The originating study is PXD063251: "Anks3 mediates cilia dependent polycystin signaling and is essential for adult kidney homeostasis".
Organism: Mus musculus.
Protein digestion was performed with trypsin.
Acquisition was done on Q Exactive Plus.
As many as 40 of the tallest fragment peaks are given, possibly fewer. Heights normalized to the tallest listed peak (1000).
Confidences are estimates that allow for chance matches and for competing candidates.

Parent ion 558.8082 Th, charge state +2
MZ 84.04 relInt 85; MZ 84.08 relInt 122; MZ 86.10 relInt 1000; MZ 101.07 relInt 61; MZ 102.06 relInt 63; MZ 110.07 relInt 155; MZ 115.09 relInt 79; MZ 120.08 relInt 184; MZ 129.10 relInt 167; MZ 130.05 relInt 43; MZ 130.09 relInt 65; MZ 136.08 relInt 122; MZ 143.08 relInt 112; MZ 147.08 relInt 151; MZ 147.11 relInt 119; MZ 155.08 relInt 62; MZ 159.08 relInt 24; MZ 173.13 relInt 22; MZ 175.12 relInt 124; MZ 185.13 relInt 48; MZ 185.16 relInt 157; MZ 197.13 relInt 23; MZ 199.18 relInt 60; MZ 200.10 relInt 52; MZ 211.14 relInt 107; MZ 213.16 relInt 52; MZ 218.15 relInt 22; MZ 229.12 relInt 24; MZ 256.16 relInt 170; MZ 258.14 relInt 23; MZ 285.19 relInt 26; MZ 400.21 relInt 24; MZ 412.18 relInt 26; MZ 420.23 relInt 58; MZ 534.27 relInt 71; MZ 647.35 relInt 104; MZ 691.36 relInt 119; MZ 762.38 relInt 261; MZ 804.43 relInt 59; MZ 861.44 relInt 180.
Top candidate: AALVDINC[+71.0371]VK
Reliability: 75%
Also possible: n/a
Peaks accounted for:
mz,ion
84.08,K-NH3 immonium
86.10,L/I immonium
115.09,a2+
129.10,y1-H2O+
130.09,y1-NH3+
143.08,b2+
147.11,y1+
185.13,AL internal
185.16,LV-CO internal
213.16,LV internal
229.12,DI internal
256.16,b3+
420.23,y3+
534.27,y4+
647.35,y5+
762.38,y6+
861.44,y7+